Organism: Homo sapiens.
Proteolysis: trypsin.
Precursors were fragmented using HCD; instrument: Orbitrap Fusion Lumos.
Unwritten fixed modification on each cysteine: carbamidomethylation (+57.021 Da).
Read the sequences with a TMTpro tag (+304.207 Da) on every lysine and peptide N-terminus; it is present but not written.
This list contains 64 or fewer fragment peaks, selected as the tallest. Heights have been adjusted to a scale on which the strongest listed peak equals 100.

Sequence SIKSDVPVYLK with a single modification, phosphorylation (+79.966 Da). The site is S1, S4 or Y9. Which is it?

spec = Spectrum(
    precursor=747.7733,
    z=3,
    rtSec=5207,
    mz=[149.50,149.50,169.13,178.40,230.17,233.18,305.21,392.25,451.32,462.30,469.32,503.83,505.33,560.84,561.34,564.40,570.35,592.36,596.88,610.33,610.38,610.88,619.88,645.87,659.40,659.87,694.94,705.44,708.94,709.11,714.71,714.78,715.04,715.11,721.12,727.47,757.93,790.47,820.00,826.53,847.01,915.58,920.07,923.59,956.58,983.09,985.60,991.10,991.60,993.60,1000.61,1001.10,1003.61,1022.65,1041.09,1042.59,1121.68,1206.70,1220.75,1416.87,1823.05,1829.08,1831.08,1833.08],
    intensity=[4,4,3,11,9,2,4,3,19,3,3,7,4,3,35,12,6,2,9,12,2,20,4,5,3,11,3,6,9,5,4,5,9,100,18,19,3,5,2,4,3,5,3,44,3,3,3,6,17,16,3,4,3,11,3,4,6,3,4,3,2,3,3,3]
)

For b1 at 392.25, b3++ at 469.32 and b2 at 505.33, S4 gives a match and placement on S1 gives none. S4 fits b5++ at 610.33, y3 at 727.47 and y5 at 923.59; the alternative, Y9, fails to. Modification site S4, peptide SIKS[+79.9663]DVPVYLK.

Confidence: high, 99%
Marked peaks: 451.32 y1 | 564.40 y2 | 727.47 y3 | 826.53 y4 | 923.59 y5 | 462.30 y5++ | 1022.65 y6 | 392.25 b1 | 505.33 b2 | 469.32 b3++ | 610.33 b5++ | 659.87 b6++ | 757.93 b8++ | 1206.70 y8-H3PO4 | 820.00 y9-H3PO4++ | 503.83 b4-H3PO4++ | 1121.68 b5-H3PO4 | 561.34 b5-H3PO4++ | 1220.75 b6-H3PO4 | 610.88 b6-H3PO4++ | 659.40 b7-H3PO4++ | 1416.87 b8-H3PO4 | 708.94 b8-H3PO4++ | 790.47 b9-H3PO4++ | 847.01 b10-H3PO4++ | 715.11 precursor-H3PO4+++ | 305.21 tag ion